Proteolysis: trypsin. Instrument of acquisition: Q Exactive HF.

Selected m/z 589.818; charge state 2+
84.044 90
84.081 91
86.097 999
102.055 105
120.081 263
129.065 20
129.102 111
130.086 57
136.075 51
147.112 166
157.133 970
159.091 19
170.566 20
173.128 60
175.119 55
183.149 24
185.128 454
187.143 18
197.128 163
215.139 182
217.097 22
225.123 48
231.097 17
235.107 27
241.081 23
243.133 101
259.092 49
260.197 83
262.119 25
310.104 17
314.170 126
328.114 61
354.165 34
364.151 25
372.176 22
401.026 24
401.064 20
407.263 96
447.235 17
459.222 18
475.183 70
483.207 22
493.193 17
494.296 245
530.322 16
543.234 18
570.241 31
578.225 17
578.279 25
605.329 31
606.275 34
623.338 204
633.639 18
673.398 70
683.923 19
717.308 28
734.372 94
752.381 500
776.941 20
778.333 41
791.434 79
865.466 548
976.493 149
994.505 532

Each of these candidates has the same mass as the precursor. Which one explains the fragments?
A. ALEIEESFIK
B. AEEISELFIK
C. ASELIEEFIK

Answer A: ALEIEESFIK. Matched b and y ions per candidate: 10 for A, 3 for B and 3 for C.

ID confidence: very strong
Assigned peaks: 147.112 [y1 +K], 260.197 [y2 +I], 407.263 [y3 +F], 494.296 [y4 +S], 623.338 [y5 +E], 752.381 [y6 +E], 865.466 [y7 +I], 994.505 [y8 +E], 185.128 [b2 +AL], 314.170 [b3 +E], 129.102 [y1-H2O], 130.086 [y1-NH3], 605.329 [y5-H2O], 734.372 [y6-H2O], 976.493 [y8-H2O], 157.133 [a2], 215.139 [int LE-CO], 217.097 [int SF-H2O], 225.123 [int LE-H2O], 231.097 [int EE-CO], 235.107 [int SF], 241.081 [int EE-H2O], 243.133 [int LE], 259.092 [int EE], 354.165 [int EIE-H2O], 364.151 [int ESF], 372.176 [int EIE], 493.193 [int EESF], 84.044 [immonium E-H2O], 84.081 [immonium K-NH3], 86.097 [immonium L/I], 102.055 [immonium E], 120.081 [immonium F]